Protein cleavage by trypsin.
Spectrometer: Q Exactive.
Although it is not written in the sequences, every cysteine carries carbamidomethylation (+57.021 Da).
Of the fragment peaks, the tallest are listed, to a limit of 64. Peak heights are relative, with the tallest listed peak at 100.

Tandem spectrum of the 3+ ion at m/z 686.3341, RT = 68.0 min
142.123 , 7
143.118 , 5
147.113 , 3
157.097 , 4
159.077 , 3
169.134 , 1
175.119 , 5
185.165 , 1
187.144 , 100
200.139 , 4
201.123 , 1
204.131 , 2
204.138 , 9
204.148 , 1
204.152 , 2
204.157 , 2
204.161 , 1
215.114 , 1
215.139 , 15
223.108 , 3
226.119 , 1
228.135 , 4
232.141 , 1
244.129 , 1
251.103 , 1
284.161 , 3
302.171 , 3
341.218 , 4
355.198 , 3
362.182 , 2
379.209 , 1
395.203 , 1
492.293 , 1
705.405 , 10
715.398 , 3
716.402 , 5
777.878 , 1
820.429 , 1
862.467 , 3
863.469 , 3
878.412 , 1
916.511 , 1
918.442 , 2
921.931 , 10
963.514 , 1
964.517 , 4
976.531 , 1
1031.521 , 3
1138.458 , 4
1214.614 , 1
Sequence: TISAMANYNDRDGGVLFGR, probability 99%
Mods: none
Elemental formula: C87H137N27O29S
Calculated mass: 2055.9796 Da
Share of listed intensity explained: 65%
Backbone bonds with an ion: 9 of 18
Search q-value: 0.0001
Precursor neutral mass: 2055.980 Da
Residues the ladder does not order: T1-I2, A4-D10, G13-V15
Interpreted peaks: internal-SA = 159.077, y1+ = 175.119, a2+ = 187.144, internal-IS = 201.123, y2-NH3+ = 215.114, b2+ = 215.139, y2+ = 232.141, b3-H2O+ = 284.161, b3+ = 302.171, b4-H2O+ = 355.198, y3-NH3+ = 362.182, y3+ = 379.209, y4+ = 492.293, y7+ = 705.405, y8+ = 820.429, y16++ = 878.412, y17++ = 921.931, y9+ = 976.531
Probable second peptide in the scan: GVSYTFGPDIVSK [z=2] - y1+ = 147.113, b2+ = 157.097, b3+ = 244.129, y7+ = 715.398, y8+ = 862.467, y9+ = 963.514